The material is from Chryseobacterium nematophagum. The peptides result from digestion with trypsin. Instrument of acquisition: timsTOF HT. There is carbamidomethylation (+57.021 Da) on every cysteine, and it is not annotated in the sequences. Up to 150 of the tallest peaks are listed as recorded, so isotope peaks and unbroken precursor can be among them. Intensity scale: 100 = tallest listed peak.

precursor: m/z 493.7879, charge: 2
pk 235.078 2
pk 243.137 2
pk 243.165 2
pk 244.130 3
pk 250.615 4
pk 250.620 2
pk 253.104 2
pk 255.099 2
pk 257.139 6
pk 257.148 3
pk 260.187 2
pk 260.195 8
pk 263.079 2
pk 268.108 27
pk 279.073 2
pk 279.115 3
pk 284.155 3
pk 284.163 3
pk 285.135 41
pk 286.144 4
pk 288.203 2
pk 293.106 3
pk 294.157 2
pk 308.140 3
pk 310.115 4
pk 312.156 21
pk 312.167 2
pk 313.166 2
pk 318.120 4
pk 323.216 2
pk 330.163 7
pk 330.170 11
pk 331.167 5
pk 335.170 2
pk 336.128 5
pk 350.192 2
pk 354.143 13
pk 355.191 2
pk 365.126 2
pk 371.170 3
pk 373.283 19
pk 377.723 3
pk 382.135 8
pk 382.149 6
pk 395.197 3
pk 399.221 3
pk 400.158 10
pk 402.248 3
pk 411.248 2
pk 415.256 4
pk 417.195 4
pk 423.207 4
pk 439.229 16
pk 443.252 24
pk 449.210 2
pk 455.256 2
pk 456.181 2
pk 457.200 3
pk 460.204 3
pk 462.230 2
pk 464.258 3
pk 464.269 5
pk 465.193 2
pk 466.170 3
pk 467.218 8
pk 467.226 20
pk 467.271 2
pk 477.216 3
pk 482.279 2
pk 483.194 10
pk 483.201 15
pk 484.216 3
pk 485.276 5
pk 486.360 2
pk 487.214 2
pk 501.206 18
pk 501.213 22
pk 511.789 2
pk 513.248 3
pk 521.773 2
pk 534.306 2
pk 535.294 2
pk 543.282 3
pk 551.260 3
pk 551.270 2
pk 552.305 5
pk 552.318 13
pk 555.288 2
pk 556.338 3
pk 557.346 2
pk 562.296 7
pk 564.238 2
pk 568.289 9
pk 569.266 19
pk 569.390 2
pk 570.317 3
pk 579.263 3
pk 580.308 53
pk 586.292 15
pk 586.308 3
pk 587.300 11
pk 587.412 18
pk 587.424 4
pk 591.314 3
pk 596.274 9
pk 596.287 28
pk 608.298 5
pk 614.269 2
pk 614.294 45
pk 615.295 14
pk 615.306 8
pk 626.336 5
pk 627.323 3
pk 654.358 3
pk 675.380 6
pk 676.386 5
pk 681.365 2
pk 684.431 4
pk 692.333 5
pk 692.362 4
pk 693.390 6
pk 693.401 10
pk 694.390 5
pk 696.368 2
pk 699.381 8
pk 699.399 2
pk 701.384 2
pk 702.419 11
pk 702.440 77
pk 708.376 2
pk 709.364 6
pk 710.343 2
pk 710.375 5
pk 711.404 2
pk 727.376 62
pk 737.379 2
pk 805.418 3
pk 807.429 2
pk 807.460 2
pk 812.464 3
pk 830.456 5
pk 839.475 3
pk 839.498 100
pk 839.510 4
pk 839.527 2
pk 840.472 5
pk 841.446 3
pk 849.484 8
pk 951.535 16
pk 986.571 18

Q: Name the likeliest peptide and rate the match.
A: FHDTILLK
ID confidence: almost certain

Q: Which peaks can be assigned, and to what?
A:
ion	m/z
y(2) +LK	260.195
y(3) +L	373.283
y(4) +I	486.360
y(5) +T	587.412
y(6) +D	702.440
y(7) +H	839.498
b(2) +FH	285.135
b(3) +D	400.158
b(4) +T	501.206
b(5) +I	614.294
b(6) +L	727.376
y(6)-H2O	684.431
y(7)-H2O^2	411.248
b(3)-H2O	382.149
b(4)-H2O	483.201
b(5)-H2O	596.287
b(6)-H2O	709.364
b(6)-H2O^2	355.191
a(2)	257.139
a(6)	699.381
prec-NH3^2	485.276
prec	986.571
internal HDT-H2O	336.128
internal HDT	354.143
internal DTIL	443.252
internal HDTI	467.226
b(5) M+1	615.295

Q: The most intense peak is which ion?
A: m/z 839.498 is y(7): the last 7 residues (HDTILLK), charge 1+.

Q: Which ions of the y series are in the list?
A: y2, y3, y4, y5, y6 and y7.

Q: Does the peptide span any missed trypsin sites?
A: Missed cleavages: none.